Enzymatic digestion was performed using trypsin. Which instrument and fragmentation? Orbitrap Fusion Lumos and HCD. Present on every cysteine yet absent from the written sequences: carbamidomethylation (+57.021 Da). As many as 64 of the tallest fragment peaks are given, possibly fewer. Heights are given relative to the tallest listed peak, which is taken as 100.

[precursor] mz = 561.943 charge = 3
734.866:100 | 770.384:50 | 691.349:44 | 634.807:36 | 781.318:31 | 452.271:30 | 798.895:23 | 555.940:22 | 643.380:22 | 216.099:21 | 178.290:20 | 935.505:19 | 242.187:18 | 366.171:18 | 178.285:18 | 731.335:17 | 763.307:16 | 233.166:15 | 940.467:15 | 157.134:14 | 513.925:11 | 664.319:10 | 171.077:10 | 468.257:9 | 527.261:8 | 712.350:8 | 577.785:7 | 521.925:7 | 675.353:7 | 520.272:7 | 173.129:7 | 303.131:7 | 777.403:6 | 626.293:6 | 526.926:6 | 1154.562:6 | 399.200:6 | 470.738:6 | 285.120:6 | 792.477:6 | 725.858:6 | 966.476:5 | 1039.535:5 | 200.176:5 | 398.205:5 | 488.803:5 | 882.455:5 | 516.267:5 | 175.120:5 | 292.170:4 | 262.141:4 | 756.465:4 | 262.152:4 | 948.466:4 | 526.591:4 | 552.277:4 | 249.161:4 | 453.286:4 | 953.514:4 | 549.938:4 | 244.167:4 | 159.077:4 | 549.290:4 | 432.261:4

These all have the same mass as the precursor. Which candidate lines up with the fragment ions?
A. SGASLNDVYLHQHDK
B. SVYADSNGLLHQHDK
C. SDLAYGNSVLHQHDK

Candidate A, SGASLNDVYLHQHDK. b and y ion matches: 18 for A, 6 for B and 6 for C.

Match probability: 0.99
Fragment matches:
- y2, 262.141
- y3, 399.200
- y4, 527.261
- y5, 664.319
- y6, 777.403
- y7, 940.467
- y7++, 470.738
- y8, 1039.535
- y8++, 520.272
- y9, 1154.562
- y9++, 577.785
- y10++, 634.807
- y11++, 691.349
- y12++, 734.866
- y13++, 770.384
- y13+++, 513.925
- y14++, 798.895
- b3, 216.099
- b4, 303.131
- y10-NH3++, 626.293
- y12-H2O++, 725.858
- b4-H2O, 285.120
- b5-H2O, 398.205
- p-H2O+++, 555.940
- internal AS, 159.077
- internal LHQH, 516.267